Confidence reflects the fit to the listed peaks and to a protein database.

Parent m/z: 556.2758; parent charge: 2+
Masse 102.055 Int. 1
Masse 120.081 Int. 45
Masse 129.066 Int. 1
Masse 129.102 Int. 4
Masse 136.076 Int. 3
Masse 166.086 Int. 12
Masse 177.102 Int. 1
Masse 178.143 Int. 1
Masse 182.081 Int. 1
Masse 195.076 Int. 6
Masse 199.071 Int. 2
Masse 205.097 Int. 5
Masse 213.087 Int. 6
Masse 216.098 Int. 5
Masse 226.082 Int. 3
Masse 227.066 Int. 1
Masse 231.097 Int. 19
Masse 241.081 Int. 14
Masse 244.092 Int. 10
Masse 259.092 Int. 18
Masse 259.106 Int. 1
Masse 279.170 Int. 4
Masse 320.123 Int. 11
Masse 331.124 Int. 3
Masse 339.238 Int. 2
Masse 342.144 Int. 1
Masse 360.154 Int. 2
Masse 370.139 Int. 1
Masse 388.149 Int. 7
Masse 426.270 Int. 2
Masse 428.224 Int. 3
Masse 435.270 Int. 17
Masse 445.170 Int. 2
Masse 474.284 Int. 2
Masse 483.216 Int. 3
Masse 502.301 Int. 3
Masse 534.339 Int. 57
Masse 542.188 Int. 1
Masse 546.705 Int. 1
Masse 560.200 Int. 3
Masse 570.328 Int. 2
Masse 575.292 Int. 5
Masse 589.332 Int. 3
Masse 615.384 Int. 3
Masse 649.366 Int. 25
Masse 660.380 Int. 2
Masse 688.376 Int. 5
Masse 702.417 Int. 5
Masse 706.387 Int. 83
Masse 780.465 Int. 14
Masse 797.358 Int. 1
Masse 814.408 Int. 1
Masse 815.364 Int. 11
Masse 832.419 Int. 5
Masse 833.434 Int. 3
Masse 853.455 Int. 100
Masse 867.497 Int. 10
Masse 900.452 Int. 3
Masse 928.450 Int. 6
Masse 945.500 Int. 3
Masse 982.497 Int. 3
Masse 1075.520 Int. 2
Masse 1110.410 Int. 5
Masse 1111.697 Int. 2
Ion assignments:
166.086 y1 +F
279.170 y2 +L
435.270 y3 +R
534.339 y4 +V
649.366 y5 +D
706.387 y6 +G
853.455 y7 +F
982.497 y8 +E
259.092 b2 +EE
688.376 y6-H2O
241.081 b2-H2O
388.149 b3-H2O
445.170 b4-H2O
560.200 b5-H2O
815.364 b7-H2O
928.450 b8-H2O
102.055 a1
231.097 a2
177.102 FG-CO internal
205.097 FG internal
320.123 FGD internal
428.224 GDVR internal
120.081 Imm-F
Likeliest peptide: EEFGDVRLF
Confidence: firm
Next best: none in contention
Molecular formula: C51H74N12O16
Calculated monoisotopic mass: 1110.5346 Da
Precursor mass error: +2.2 ppm
Share of listed intensity explained: 77%
Bond coverage: 8 of 8
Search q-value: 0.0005
Species: Homo sapiens
Observed mass: 1110.537 Da
Likely also present: NESPLKYLF/2 at m/z 555.80, with b2 244.092, b3 331.124, y4 570.328, y6 780.465, b7 832.419, y7 867.497, b8 945.500

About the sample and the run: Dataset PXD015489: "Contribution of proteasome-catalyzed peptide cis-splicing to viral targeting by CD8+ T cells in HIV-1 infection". The sample analysed here came from Homo sapiens. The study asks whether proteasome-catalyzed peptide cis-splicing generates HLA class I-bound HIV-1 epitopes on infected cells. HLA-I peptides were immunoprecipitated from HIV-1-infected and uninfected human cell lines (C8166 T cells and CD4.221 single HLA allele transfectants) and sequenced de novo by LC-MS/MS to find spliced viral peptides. Conditions of this sample: strain: C8166; material: T cell line cells; treatment: uninfected; extract: HLA class I-bound peptides (W6/32 immunoprecipitation). Undigested sample; no protease applied. Recorded on Orbitrap Fusion Lumos.